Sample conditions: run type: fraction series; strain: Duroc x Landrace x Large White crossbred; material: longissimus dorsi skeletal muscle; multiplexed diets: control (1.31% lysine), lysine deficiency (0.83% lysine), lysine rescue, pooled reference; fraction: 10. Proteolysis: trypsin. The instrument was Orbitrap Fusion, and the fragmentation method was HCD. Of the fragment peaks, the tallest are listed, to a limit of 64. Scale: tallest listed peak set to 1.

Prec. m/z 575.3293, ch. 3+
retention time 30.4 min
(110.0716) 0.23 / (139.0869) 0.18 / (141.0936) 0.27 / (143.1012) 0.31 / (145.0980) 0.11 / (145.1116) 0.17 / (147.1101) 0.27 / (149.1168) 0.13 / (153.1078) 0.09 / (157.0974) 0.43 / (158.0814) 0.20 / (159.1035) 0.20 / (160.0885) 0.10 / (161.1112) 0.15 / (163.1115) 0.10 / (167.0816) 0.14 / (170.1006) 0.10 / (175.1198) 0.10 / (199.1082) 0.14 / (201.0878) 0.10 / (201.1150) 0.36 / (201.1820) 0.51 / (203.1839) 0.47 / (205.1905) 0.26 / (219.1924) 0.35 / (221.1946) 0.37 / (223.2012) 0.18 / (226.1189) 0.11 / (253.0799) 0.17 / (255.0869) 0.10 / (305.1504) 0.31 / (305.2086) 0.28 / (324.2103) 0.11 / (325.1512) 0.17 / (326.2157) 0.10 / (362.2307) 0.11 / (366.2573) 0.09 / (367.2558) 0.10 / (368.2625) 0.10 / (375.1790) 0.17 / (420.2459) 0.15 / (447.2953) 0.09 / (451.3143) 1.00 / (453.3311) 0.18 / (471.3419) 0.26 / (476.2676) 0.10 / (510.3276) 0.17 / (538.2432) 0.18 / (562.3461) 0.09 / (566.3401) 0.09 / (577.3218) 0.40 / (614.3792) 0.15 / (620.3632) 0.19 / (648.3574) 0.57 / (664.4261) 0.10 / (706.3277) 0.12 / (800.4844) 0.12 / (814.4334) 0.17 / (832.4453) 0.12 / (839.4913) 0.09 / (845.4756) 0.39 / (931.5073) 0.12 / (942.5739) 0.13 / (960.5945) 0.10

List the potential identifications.
(+304.21)-GSAGAPSVENVK(+304.21)
Certainty: confident

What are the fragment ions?
* 226.1189 = internal-GAP
* 305.2086 = tag ion
* 362.2307 = b1
* 451.3143 = y1
* 577.3218 = b4
* 620.3632 = a5
* 648.3574 = b5
* 664.4261 = y3
* 814.4334 = b7-H2O
* 832.4453 = b7
* 931.5073 = b8

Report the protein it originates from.
Protein phosphatase 1A (PPM1A, F1SSI1), residues 189 to 200.

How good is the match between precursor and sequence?
Calculated m/z: 575.3315; error: -3.8 ppm.

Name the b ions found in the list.
b1, b4, b5, b7 and b8.

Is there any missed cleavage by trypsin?
None present.